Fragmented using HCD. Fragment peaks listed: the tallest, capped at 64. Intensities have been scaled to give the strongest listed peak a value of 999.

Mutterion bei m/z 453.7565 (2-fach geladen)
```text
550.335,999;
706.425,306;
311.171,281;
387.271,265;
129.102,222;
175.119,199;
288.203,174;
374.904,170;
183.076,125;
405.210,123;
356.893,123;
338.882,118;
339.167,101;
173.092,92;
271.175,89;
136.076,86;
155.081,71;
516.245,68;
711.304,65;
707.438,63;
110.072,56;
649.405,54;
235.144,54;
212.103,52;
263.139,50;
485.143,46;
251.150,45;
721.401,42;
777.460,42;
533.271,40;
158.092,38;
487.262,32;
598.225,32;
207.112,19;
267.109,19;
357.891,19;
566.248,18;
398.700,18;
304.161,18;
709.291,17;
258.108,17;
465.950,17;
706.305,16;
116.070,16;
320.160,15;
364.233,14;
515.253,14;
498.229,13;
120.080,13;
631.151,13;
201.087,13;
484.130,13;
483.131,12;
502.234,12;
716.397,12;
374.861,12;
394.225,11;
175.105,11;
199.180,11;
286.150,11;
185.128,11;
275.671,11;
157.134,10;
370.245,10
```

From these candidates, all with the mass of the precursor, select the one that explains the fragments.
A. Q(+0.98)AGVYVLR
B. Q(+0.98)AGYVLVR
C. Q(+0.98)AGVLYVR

Candidate A: Q(+0.98)AGVYVLR. Matched b and y fragment ions: 10 for A, 7 for B and 8 for C.

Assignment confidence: very strong, 99%
Marked peaks: immonium Y = 136.08; y1-NH3 = 158.09; a2 = 173.09; y1 = 175.12; b2-H2O = 183.08; b2 = 201.09; int VY-CO = 235.14; b3 = 258.11; int VY = 263.14; y2-NH3 = 271.18; y4^2+ = 275.67; y2 = 288.20; int GVY = 320.16; b4-H2O = 339.17; y3-NH3 = 370.25; y3 = 387.27; b5-H2O = 502.23; y4 = 550.34; y5 = 649.41; y6 = 706.43; y7 = 777.46